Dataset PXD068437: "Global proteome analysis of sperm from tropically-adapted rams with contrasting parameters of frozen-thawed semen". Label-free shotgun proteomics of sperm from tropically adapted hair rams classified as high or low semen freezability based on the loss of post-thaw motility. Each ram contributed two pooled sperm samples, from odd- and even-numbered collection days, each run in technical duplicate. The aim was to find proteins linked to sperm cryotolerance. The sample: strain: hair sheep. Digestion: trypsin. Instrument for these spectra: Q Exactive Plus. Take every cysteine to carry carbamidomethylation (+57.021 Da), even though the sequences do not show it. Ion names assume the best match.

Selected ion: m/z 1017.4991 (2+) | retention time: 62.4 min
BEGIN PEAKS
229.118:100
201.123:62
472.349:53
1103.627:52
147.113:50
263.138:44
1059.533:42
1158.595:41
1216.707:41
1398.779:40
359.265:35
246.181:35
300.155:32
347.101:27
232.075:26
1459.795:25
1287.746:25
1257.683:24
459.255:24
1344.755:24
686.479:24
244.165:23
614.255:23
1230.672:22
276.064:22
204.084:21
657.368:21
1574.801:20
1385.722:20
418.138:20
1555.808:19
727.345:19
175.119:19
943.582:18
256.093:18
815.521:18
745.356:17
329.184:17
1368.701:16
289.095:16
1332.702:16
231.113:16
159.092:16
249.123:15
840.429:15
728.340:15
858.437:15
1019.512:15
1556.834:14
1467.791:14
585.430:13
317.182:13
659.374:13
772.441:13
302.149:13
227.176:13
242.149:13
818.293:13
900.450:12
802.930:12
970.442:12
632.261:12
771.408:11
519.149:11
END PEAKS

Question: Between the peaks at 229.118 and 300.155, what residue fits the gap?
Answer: Observed 71.037, residue mass 71.037, matched to alanine (A).

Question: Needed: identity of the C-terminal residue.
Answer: Lysine (K)

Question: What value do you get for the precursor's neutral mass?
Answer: Neutral mass = 2 × (m/z − 1.00728) = 2032.984 Da.

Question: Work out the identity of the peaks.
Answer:
y_1 147.113
y_2 246.181
y_3 359.265
y_4 472.349
y_5 585.430
y_6 686.479
y_7 815.521
y_8 943.582
y_10 1216.707
y_12 1344.755
y_14 1574.801
b_2 229.118
b_3 300.155
b_8 818.293
a_2 201.123
internal IL 227.176
internal AC 232.075
internal GAL 242.149
internal CD 276.064
internal CQ 289.095
internal ACD 347.101
internal CQE 418.138

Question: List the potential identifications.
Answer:
#1 VEACDN[+0.9840]GALCQETILLVK (prob. 0.99)